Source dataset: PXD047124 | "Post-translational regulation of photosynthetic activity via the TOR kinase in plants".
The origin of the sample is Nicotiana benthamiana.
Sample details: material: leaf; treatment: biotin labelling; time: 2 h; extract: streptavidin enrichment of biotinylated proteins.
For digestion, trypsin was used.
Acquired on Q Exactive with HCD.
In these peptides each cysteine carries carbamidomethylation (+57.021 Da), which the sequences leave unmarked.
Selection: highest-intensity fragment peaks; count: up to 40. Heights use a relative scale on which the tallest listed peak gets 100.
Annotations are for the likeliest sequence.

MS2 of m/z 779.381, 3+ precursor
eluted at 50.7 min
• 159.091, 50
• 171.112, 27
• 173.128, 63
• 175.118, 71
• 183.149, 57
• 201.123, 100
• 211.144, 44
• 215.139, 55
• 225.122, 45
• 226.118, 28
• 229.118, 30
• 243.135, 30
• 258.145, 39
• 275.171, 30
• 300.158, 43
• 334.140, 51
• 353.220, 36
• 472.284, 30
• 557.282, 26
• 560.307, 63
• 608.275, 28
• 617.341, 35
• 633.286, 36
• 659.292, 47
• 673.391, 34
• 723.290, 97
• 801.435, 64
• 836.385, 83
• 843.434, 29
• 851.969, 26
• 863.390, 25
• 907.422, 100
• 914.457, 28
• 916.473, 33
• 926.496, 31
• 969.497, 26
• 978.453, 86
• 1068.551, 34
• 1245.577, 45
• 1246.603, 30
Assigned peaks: {"275.171": "y3", "608.275": "y6", "723.290": "y7", "836.385": "y8", "907.422": "y9", "978.453": "y10", "334.140": "b3", "560.307": "b5", "673.391": "b6", "916.473": "b8", "1245.577": "b11", "258.145": "y3-NH3", "969.497": "b9-H2O", "300.158": "ADL internal"}
Top candidate: FADLIIENAEEIAALDSMDAGK
Assignment confidence: 0.85
Other possibilities: other (confidence 0.15)
Elemental formula: C101H162N24O37S; Monoisotopic mass: 2335.1253 Da